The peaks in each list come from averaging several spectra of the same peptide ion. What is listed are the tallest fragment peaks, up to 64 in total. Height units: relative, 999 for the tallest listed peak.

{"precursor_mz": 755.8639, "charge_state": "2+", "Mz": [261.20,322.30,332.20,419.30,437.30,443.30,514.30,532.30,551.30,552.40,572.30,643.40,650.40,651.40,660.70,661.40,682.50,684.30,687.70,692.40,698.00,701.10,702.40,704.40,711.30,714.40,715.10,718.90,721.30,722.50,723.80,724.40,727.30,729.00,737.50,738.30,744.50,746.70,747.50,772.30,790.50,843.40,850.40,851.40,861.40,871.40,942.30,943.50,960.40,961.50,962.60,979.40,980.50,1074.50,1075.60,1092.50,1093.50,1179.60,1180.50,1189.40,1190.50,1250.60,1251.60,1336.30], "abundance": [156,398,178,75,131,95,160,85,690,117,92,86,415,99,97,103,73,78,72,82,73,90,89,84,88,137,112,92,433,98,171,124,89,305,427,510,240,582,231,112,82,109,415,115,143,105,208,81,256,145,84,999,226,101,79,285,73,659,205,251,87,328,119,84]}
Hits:
#1 M(+15.99)LASIEEAVNDFR - confident
PTMs: oxidation on M1
Theoretical neutral mass: 1509.7133 Da
Bond coverage: 11 of 12
Protein: 3,4-dihydroxy-2-butanone 4-phosphate synthase (SPBC23E6.06c, O60181)
Residues: 1-13
Order taken from the database: F12-R13
Peak assignments: 322.30 is y2 +FR, 437.30 is y3 +D, 551.30 is y4 +N, 650.40 is y5 +V, 721.30 is y6 +A, 850.40 is y7 +E, 979.40 is y8 +E, 1092.50 is y9 +I, 1179.60 is y10 +S, 1250.60 is y11 +A, 682.50 is y12++ +L, 261.20 is b2 +M(+15.99)L, 332.20 is b3 +A, 532.30 is b5 +SI, 661.40 is b6 +E, 790.50 is b7 +E, 861.40 is b8 +A, 960.40 is b9 +V, 1074.50 is b10 +N, 1189.40 is b11 +D, 514.30 is b5-H2O, 643.40 is b6-H2O, 772.30 is b7-H2O, 843.40 is b8-H2O, 746.70 is precursor-H2O++, 552.40 is y4 iso1, 651.40 is y5 iso1, 851.40 is y7 iso1, 961.50 is b9 iso1, 980.50 is y8 iso1, 1093.50 is y9 iso1, 1180.50 is y10 iso1, 1190.50 is b11 iso1, 1251.60 is y11 iso1

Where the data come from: Species: Schizosaccharomyces pombe. Fragmentation = CID. Fragment tolerance: 0.5 m/z.